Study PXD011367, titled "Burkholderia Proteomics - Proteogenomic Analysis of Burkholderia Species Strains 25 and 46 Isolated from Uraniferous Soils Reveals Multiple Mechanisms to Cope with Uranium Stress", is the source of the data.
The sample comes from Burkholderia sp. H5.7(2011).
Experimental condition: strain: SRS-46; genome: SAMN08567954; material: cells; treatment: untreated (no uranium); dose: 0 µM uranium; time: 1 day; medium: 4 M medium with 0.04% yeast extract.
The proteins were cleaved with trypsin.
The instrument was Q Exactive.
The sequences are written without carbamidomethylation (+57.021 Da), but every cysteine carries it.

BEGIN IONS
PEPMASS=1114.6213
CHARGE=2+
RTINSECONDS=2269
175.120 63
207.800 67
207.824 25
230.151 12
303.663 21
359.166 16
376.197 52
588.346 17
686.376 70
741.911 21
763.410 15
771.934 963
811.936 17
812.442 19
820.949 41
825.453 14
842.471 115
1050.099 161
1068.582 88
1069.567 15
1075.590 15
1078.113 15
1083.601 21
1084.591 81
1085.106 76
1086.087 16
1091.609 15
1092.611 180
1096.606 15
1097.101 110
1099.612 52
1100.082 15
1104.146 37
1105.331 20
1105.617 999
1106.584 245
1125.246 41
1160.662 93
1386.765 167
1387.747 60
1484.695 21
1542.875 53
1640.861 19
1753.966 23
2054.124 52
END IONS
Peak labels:
  175.12 y1
  376.20 y4
  588.35 y6
  1160.66 y12
  1386.77 y14
  1542.88 y15
  771.93 y15++
  1050.10 y20++
  686.38 b6
  842.47 b7
  1068.58 b9
  1640.86 b15
  820.95 b15++
  1753.97 b16
  2054.12 b20
  359.17 y4-NH3
  763.41 y15-NH3++
  825.45 b7-NH3
  811.94 b15-H2O++
  812.44 b15-NH3++
  1105.62 parent-H2O++
  230.15 internal-TK
Assignment: EVTKLDRPELTSASIIVSGGR (confidence 0.90)
Formula: C95H166N28O33; Precursor error: +4.9 ppm; Matched intensity: 72%; Bonds covered: 8 of 20; Order not fixed by the main ion series: V2-D6, P8-E9, L10-I15, S18-G20